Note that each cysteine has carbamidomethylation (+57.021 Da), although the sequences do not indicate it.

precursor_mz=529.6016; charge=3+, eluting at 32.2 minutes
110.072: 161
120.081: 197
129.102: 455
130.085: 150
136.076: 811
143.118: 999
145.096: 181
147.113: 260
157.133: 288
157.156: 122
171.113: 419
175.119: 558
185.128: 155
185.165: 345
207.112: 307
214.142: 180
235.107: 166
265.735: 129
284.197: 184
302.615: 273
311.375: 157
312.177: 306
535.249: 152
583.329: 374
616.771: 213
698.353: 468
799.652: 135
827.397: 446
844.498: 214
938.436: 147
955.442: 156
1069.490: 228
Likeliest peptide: GIIAYNQEDGTLHR, 99%
Calculated mass: 1585.7849 Da; Share of listed intensity explained: 68%; Bond coverage: 9 of 13; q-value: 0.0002; Measured neutral mass: 1585.783 Da; Residues whose order the peaks leave open: G1-I2, A4-Y5, G10-L12
Annotation:
a2 143.118
immonium Y 136.076
y1 175.119
y6 698.353
y7 827.397
b2 171.113
y5 583.329
internal AY-CO 207.112
y2 312.177
internal IA-CO 157.133
y9 1069.490
b3 284.197
internal AY 235.107
immonium H 110.072
y8 955.442
internal IA 185.128
y9++ 535.249
y8-NH3 938.436

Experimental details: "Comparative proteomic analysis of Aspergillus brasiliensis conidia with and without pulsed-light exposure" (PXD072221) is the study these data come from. The sample analysed here came from Aspergillus brasiliensis CBS 101740. Conditions of this sample: strain: CBS 101740; material: conidia; treatment: pulsed light; dose: 1.24 J/cm2. Cleaved with trypsin. Note that the instrument was Q Exactive HF.